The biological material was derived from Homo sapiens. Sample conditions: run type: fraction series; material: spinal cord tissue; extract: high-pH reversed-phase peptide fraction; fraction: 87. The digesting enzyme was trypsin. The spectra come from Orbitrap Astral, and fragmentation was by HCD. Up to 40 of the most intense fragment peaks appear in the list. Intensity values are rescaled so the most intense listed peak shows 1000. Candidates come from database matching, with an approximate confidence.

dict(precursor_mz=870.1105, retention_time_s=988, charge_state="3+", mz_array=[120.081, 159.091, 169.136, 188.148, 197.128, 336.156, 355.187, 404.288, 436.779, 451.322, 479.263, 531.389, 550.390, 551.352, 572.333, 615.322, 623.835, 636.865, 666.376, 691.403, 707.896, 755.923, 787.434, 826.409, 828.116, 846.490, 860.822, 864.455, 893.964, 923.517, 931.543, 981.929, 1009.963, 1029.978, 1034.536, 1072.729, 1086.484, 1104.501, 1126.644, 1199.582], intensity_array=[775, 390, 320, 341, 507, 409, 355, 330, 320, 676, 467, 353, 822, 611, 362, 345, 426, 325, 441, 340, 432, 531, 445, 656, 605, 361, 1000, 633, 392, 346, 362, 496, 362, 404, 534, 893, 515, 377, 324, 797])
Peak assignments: {"y1 +K[+304.2071]": 451.322, "y2 +V": 550.390, "b1 +[+304.2071]-V": 404.288, "b2 +F": 551.352, "b3 +D": 666.376, "b4 +C[+57.0215]": 826.409, "b6 +ME": 1086.484, "b7 +L": 1199.582, "precursor-NH3³⁺": 864.455, "imm. F": 120.081}
Peptide: [+304.2071]-VFDC[+57.0215]MELVMDELQGSVK[+304.2071] (prob. 99%)
Modifications: a TMTpro tag on the N-terminus, carbamidomethylation on C4 and a TMTpro tag on K17 | Molecular formula: C101[13C]14H188N22[15N]4O35S3 | Monoisotopic mass: 2607.3244 Da | Precursor error: -5.6 ppm | Intensity explained: 32% | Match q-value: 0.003 | Protein match: Kinetochore-associated protein DSN1 homolog (DSN1, Q9H410) | Neutral mass: 2607.310 Da